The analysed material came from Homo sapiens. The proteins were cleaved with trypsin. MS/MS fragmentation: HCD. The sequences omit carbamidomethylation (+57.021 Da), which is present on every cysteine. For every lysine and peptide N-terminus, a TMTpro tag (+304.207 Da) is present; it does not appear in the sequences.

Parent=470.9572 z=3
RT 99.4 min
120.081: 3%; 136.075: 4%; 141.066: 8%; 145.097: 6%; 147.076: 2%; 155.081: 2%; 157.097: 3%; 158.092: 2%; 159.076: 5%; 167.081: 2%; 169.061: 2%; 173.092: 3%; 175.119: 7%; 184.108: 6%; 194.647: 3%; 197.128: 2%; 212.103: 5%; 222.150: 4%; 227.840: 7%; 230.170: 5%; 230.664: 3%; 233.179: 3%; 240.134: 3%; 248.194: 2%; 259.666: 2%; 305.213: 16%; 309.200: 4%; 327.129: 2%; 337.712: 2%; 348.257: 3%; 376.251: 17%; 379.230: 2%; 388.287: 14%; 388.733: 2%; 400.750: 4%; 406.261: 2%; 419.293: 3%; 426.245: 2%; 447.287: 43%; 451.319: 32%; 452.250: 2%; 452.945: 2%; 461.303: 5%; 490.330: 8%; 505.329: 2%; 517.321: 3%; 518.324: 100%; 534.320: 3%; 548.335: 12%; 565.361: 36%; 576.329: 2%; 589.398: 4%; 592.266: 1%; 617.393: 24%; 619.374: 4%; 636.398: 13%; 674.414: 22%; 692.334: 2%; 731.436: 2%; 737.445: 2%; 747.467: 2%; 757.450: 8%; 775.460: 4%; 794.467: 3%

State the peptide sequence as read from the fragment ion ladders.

A neutral mass of 1409.850 Da follows from the precursor at m/z 470.9572 with charge 3+.

The y-ion series, read from the C-terminus, with a start of 19.018 (water plus a proton):
y1 451.319: +432.301 = K(+304.21)
y2 565.361: +114.042 = N
y3 636.398: +71.037 = A
y4 737.445: +101.047 = T
y5 794.467: +57.022 = G
From the last y ion to the whole peptide (MH+): 616.39 = a gap consistent with R + R, after taking off the terminal +304.21

Starting from a proton (1.007), the b series reads from the N-terminus:
b1 376.251: +375.244 = A with the terminal +304.21
b2 447.287: +71.036 = A
b3 518.324: +71.037 = A
b4 617.393: +99.069 = V
b5 674.414: +57.021 = G
b6 775.460: +101.046 = T
From the last b ion up to MH+ less water: 617.39 = an unassigned stretch

The match is AAAVGTANK (calculated mass 1409.849 Da).

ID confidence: firm
Peak identities:
141.07 → int. GT-H2O
145.10 → int. TA-CO
155.08 → int. TA-H2O
157.10 → int. VG
159.08 → int. GT
173.09 → int. TA
305.21 → whole tag
348.26 → a1
376.25 → b1
388.73 → y5-H2O++
419.29 → a2
447.29 → b2
451.32 → y1
490.33 → a3
518.32 → b3
548.34 → y2-NH3
565.36 → y2
589.40 → a4
617.39 → b4
619.37 → y3-NH3
636.40 → y3
674.41 → b5
737.45 → y4
747.47 → a6
757.45 → b6-H2O
775.46 → b6
794.47 → y5